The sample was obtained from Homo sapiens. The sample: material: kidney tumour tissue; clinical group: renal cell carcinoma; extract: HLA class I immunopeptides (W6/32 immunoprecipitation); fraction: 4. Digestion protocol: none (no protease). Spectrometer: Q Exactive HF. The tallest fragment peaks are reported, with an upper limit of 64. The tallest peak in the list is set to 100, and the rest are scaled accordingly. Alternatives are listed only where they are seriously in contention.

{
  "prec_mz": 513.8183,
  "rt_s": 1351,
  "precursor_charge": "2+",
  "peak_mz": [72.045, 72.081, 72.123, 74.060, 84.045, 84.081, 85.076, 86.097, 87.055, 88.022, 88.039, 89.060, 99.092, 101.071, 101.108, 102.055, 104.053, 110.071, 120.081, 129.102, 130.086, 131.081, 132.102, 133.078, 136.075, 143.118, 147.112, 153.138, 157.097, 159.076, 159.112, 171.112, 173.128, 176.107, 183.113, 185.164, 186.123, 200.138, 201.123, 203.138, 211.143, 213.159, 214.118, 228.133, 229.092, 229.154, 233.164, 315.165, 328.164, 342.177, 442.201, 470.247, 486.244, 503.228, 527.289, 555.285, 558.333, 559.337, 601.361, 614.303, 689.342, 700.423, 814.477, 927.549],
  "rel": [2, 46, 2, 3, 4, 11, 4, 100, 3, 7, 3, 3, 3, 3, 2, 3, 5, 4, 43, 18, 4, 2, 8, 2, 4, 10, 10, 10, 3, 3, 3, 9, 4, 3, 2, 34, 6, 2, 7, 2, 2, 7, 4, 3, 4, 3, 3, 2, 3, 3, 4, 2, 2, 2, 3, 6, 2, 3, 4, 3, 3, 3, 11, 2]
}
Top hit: VINVNNILK (confident, 99%)
Molecular formula: C46H83N13O13
Calculated mass: 1025.6233 Da
Precursor error: -1.2 ppm
Cleavages seen: 5 of 8
Fragment annotation: 147.112 (y1 +K), 601.361 (y5), 700.423 (y6 +V), 814.477 (y7 +N), 927.549 (y8 +I), 213.159 (b2 +VI), 129.102 (y1-H2O), 130.086 (y1-NH3), 185.164 (a2), 186.123 (int. NV-CO), 200.138 (int. IN-CO), 214.118 (int. NV), 228.133 (int. IN), 229.092 (int. NN), 342.177 (int. NNI), 442.201 (int. NVNN), 72.081 (immonium V), 84.081 (immonium K-NH3), 86.097 (immonium L/I), 87.055 (immonium N), 101.108 (immonium K)